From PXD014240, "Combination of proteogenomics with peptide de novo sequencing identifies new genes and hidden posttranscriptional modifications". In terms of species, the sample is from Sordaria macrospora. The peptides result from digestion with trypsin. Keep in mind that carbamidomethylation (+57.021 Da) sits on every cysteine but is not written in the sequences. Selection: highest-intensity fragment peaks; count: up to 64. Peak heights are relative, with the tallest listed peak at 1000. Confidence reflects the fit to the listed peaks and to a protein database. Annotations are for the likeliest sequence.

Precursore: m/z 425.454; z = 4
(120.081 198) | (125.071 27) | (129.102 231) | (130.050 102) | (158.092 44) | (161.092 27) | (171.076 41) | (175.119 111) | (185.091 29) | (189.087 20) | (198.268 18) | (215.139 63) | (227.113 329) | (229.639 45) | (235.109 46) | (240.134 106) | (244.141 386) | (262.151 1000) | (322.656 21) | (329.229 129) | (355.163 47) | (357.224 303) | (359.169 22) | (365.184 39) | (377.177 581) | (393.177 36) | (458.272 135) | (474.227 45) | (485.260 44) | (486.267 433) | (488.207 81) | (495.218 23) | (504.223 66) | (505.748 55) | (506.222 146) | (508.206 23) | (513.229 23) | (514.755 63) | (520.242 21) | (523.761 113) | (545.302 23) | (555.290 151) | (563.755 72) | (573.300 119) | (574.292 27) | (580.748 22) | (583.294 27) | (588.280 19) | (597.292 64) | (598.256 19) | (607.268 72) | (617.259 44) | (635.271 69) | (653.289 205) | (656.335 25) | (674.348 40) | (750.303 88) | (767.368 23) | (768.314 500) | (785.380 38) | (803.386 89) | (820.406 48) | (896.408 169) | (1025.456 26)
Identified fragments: y_1 +R at 175.119, y_2 +S at 262.151, y_3 +D at 377.177, y_4 +E at 506.222, y_5 +F at 653.289, y_6 +D at 768.314, y_7 +K at 896.408, y_8 +E at 1025.456, y_8^2 at 513.229, y_9^2 +T at 563.755, y_10^2 +S at 607.268, b_2 +SR at 244.141, b_3 +L at 357.224, b_4 +E at 486.267, b_5 +S at 573.300, b_6 +T at 674.348, b_7 +E at 803.386, b_9^2 +KD at 523.761, b_10^2 +F at 597.292, y_1-NH3 at 158.092, y_3-H2O at 359.169, y_4-H2O at 488.207, y_5-H2O at 635.271, y_6-H2O at 750.303, y_8-H2O^2 at 504.223, y_10-H2O^2 at 598.256, b_2-NH3 at 227.113, b_5-H2O at 555.290, b_6-H2O at 656.335, b_7-H2O at 785.380, b_9-H2O^2 at 514.755, b_10-H2O^2 at 588.280, a_3 at 329.229, a_4 at 458.272, a_5 at 545.302, int. ST-CO at 161.092, int. ST-H2O at 171.076, int. ST at 189.087, int. EKDF at 520.242, imm(F) at 120.081
Peptide call: SRLESTEKDFEDSR
Assignment confidence: high
Also possible: none found
Modifications: none
Formula: C69H111N21O29
Calculated mass: 1697.7857 Da
Explained intensity: 84%
Cleavages seen: 12 of 13
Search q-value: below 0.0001
Observed mass: 1697.787 Da